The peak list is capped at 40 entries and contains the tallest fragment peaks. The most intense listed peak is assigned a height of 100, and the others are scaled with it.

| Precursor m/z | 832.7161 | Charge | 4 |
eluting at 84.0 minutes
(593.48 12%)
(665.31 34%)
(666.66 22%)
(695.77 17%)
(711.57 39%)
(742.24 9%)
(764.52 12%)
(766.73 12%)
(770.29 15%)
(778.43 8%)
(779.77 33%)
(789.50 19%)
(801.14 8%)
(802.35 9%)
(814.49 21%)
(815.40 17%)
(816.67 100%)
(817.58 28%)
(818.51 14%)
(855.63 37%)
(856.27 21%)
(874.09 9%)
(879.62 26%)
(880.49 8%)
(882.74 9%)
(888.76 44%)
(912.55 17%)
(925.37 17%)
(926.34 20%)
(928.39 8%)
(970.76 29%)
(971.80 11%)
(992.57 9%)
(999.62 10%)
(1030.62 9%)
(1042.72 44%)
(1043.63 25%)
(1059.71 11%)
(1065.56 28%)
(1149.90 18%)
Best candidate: K[+6.0201]TDELPQLVTLPHPNLHGPEILDVPSTVQK[+6.0201] (0.90)
Elemental formula: C137[13C]12H243N39O46; Monoisotopic mass: 3326.8277 Da; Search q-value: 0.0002; Species: Mus musculus; Neutral mass: 3326.835 Da; Residues the ladder does not order: T2-L5, P6-V9, T10-L11, P12-H17, G18-I21, P25-K30
Assignments: 1042.72 [y19 2+], 888.76 [b24 3+], 855.63 [b23 3+], 665.31 [y6], 779.77 [b21 3+], 970.76 [b17 2+], 1065.56 [y29 3+], 879.62 [y8], 666.66 [y12 2+ or b18 3+], 1149.90 [y21 2+], 593.48 [b5], 764.52 [y7], 1030.62 [b9], 992.57 [y9], 880.49 [y8 iso1]

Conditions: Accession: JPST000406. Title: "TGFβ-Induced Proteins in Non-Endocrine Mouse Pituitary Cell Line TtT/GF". Derived from Mus musculus. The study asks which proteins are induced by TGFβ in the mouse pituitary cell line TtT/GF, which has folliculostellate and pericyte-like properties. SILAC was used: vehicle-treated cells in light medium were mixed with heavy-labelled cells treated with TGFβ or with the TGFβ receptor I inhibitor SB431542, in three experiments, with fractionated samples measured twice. Sample details: strain: TtT/GF; material: cultured cells; silac mix: vehicle (light) and TGFβ (heavy); fraction: fraction 9. Enzyme: trypsin. Analysis was carried out on LTQ Orbitrap. Fragments were measured at unit resolution, so match them within 0.5 m/z.